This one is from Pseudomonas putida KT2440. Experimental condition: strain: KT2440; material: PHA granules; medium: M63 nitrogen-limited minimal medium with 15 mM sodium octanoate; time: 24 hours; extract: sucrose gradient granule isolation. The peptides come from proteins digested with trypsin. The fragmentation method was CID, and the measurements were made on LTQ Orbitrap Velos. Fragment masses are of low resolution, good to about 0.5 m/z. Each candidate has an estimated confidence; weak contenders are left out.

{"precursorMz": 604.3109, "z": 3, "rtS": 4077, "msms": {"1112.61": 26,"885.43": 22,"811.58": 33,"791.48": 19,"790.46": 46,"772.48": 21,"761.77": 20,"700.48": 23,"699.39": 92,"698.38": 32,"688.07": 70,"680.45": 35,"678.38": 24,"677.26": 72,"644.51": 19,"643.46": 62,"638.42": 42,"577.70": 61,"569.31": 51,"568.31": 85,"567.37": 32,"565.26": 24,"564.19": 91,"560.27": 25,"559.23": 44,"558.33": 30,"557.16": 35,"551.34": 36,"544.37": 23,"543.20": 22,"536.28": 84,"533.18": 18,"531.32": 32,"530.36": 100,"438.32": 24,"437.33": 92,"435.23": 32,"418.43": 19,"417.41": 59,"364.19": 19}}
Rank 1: [Carbamidomethyl]-LLAETLLDGEYVFDR
Posterior probability: 20%
Not ruled out: LLAE[Carbamidomethyl]TLLDGEYVFDR 15%
Measured neutral mass: 1809.911 Da
Peak identities (first sequence):
y5	699.39
y3	437.33
y4	536.28
b12++	688.07
b11++	638.42
b6-H2O	680.45
b10++ or y9++	557.16
b7	811.58
b6	698.38
b5-H2O	567.37
b10	1112.61
y3 isotope	438.32
y5 isotope	700.48
y7	885.43
b13++	761.77